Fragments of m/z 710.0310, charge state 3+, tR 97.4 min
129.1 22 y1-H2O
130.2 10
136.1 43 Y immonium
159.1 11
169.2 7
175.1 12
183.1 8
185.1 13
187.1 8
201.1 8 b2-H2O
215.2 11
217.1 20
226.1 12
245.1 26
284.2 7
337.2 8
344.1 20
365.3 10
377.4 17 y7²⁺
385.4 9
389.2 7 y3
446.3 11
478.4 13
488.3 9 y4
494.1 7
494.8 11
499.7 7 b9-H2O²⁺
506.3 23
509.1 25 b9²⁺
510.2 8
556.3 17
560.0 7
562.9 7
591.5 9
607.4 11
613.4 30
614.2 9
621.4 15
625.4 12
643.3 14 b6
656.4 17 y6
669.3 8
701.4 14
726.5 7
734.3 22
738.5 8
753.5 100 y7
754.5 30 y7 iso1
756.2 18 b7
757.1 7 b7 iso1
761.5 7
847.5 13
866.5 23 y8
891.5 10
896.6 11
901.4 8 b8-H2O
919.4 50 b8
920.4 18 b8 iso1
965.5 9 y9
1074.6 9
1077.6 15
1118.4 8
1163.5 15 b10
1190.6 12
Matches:
* SMGHDDLYPFVLPPAVLEK (prob. 99%)
Mods: none; Chemical formula: C99H150N22O28S; Calculated monoisotopic mass: 2127.0711 Da; Precursor error: +0.1 ppm; Organism: Mycolicibacterium smegmatis; Residues the ladder does not order: S1-D6, P14-A15, L17-K19

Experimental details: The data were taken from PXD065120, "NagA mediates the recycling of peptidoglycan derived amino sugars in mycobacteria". Organism of origin: Mycolicibacterium smegmatis. Recorded for this sample: material: whole cells; medium: Middlebrook 7H9; time: mid-exponential phase (OD600 0.8); genotype: wild type. Proteins were digested with trypsin. Measurements were performed with Orbitrap Fusion as the instrument. The fragment scans are low resolution (about ±0.5 m/z).